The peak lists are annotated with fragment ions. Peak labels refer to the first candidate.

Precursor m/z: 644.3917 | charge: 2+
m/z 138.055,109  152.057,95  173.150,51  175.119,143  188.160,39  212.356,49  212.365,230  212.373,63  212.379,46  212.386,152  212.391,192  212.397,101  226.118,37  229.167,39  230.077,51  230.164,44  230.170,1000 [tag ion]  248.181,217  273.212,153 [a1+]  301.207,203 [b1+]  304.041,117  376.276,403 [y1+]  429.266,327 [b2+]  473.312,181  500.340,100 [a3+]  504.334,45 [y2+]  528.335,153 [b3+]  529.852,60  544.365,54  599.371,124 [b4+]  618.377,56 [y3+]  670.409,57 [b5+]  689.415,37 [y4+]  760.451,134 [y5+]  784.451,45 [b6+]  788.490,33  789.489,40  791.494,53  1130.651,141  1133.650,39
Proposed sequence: [TMT6plex]-AQVAANQK[TMT6plex] - firm, 99%
Mods: a TMT 6/10/11-plex tag on the N-terminus and a TMT 6/10/11-plex tag on K8; Molecular formula: C50[13C]8H100N14[15N]2O16; Theoretical neutral mass: 1286.7712 Da; Precursor mass error: -1.8 ppm; Intensity explained: 54%; Bond coverage: 7 of 7; Protein: 5-oxoprolinase (Oplah, Q8K010)

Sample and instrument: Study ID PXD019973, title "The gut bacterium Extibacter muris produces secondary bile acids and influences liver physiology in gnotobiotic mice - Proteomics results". Sample: Mus musculus. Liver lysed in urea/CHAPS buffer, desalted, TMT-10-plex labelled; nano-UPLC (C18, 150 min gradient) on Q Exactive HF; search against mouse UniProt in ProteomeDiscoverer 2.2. Sample details: material: liver. Proteolytic enzyme: trypsin. Data were collected on Q Exactive HF.